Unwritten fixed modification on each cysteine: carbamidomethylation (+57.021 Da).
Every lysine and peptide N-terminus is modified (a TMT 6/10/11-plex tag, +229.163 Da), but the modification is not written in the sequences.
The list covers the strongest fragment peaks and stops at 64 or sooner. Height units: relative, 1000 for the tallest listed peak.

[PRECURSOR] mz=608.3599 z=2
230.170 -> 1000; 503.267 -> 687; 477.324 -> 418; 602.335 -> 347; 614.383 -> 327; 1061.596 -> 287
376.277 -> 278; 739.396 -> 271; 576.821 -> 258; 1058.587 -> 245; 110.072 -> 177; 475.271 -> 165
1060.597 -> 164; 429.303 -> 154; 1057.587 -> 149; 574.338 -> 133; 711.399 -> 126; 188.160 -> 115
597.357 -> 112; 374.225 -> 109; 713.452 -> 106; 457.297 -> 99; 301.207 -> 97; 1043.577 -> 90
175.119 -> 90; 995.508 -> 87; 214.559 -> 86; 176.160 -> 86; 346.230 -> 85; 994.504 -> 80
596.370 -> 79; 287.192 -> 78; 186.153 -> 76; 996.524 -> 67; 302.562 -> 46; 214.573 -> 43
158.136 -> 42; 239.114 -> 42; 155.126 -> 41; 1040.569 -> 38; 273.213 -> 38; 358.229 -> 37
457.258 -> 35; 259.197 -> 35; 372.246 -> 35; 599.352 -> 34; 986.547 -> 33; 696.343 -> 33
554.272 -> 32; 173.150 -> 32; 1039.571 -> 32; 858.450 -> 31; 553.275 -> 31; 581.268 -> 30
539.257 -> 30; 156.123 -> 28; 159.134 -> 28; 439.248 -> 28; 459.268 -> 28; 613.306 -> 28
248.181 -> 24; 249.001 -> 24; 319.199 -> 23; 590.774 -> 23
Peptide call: GSEVHTK, high
Modified residues: only the fixed ones
Cleavages seen: 6 of 6
Protein: Desmin (Des, P31001)
Protein's organism: Mus musculus
Order not shown by the fragments: none
Fragment matches: 376.277 is y1, 477.324 is y2, 614.383 is y3, 713.452 is y4, 287.192 is b1, 374.225 is b2, 503.267 is b3, 602.335 is b4, 739.396 is b5, 596.370 is y3-H2O, 597.357 is y3-NH3, 259.197 is a1, 346.230 is a2, 475.271 is a3, 574.338 is a4, 711.399 is a5, 599.352 is precursor-H2O 2+, 239.114 is int HT, 110.072 is immonium H, 230.170 is tag ion

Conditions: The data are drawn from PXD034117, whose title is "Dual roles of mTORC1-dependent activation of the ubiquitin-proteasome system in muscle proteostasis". Source organism: Mus musculus. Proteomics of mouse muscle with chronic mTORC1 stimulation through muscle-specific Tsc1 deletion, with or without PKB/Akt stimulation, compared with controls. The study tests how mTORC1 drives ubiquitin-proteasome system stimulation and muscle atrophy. The sample: material: skeletal muscle. Proteolytic enzyme: trypsin. Note that the instrument was Q Exactive HF.